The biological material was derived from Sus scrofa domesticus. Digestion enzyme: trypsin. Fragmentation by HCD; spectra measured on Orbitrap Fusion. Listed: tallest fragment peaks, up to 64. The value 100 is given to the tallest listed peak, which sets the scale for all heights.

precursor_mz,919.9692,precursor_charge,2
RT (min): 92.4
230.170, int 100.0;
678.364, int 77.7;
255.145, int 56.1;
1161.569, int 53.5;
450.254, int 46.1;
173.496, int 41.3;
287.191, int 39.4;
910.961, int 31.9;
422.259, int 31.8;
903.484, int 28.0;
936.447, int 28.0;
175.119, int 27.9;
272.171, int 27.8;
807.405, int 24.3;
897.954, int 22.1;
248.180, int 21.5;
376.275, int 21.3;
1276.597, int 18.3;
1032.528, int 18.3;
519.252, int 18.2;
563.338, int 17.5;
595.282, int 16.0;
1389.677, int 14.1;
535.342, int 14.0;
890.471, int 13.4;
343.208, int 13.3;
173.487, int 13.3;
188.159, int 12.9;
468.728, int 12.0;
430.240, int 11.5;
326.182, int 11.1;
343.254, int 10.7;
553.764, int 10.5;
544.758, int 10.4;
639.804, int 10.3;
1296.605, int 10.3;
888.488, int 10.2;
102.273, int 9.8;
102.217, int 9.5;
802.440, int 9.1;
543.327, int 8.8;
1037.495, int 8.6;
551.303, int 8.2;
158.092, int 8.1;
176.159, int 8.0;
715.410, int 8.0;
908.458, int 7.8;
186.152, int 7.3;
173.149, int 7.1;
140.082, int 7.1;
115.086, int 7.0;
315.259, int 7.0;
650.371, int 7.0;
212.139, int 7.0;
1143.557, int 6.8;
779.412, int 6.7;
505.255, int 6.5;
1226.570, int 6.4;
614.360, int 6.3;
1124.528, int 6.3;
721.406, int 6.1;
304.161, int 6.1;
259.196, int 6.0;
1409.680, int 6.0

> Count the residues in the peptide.
15 residues in total.

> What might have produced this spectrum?
(+229.16)-GYLDEETSTALSAPR - 99%

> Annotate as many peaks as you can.
m/z 175.119: y1
m/z 272.171: y2
m/z 343.208: y3
m/z 430.240: y4
m/z 543.327: y5
m/z 614.360: y6
m/z 715.410: y7
m/z 802.440: y8
m/z 903.484: y9
m/z 1032.528: y10
m/z 1161.569: y11
m/z 1276.597: y12
m/z 1389.677: y13
m/z 287.191: b1
m/z 450.254: b2
m/z 563.338: b3
m/z 678.364: b4
m/z 807.405: b5
m/z 936.447: b6
m/z 1037.495: b7
m/z 1124.528: b8
m/z 1296.605: b10
m/z 158.092: y1-17
m/z 255.145: y2-17
m/z 326.182: y3-17
m/z 1143.557: y11-18
m/z 259.196: a1
m/z 422.259: a2
m/z 535.342: a3
m/z 650.371: a4
m/z 779.412: a5
m/z 908.458: a6
m/z 910.961: prec-18^2
m/z 230.170: whole tag

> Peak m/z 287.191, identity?
The signal at m/z 287.191 is annotated b1: the first residue (G), charge 1+.

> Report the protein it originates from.
Plectin (A0A8D0NHE9), residues 3920 to 3934; it is shared, with other genes numbering 27.